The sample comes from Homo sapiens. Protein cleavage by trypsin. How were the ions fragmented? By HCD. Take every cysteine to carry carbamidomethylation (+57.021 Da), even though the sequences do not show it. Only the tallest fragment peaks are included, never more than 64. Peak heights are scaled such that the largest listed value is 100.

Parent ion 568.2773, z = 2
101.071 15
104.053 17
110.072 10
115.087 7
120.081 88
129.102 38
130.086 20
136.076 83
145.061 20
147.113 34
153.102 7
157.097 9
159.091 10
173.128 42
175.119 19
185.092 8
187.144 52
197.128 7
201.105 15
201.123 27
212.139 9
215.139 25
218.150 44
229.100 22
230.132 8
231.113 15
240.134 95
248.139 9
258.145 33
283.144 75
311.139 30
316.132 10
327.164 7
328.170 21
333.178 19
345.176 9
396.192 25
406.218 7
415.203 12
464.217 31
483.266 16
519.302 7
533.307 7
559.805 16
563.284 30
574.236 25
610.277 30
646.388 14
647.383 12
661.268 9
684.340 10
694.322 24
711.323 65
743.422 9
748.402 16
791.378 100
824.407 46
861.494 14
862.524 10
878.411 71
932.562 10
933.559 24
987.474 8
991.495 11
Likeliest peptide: [Carbamyl]-TISPMVMDAK [99%]
PTMs: carbamylation on the N-terminus
Theoretical neutral mass: 1134.5413 Da
Intensity explained: 45%
Bonds covered: 9 of 9
Stretches of unproven order: none
Ion assignments:
* 104.053 = Imm-M
* 129.102 = y1-H2O
* 130.086 = y1-NH3
* 145.061 = b1
* 147.113 = y1
* 201.123 = y2-NH3
* 218.150 = y2
* 240.134 = b2-H2O
* 258.145 = b2
* 316.132 = internal SPM
* 327.164 = b3-H2O
* 328.170 = internal PMV
* 333.178 = y3
* 345.176 = b3
* 396.192 = y7 2+
* 415.203 = internal SPMV
* 464.217 = y4
* 563.284 = y5
* 574.236 = internal PMVMD
* 694.322 = y6
* 791.378 = y7
* 878.411 = y8
* 991.495 = y9